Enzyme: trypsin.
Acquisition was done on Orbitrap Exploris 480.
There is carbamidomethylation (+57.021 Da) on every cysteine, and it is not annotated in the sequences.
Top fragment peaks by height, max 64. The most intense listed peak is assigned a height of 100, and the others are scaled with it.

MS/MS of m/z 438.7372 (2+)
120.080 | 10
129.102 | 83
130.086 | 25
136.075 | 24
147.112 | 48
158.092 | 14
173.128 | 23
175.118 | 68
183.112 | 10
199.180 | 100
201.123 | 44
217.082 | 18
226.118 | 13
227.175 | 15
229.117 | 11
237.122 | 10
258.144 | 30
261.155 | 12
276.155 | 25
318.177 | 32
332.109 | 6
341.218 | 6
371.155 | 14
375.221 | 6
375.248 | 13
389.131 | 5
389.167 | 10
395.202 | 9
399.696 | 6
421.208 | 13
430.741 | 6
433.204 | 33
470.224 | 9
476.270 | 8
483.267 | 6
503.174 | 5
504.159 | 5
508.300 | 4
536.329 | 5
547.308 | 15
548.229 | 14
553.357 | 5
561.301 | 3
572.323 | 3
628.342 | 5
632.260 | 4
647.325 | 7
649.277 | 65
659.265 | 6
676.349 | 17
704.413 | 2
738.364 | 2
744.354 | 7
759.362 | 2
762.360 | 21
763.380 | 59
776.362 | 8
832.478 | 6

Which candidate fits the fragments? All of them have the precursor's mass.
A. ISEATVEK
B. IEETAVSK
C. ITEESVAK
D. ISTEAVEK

A; ISEATVEK.

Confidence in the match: firm
Peak labels:
y1-H2O	129.102
y1-NH3	130.086
y1	147.112
a2	173.128
b2-H2O	183.112
b2	201.123
y2-H2O	258.144
y2	276.155
y3	375.221
int. SEAT	389.167
y4	476.270
y5	547.308
y6	676.349
y7	763.380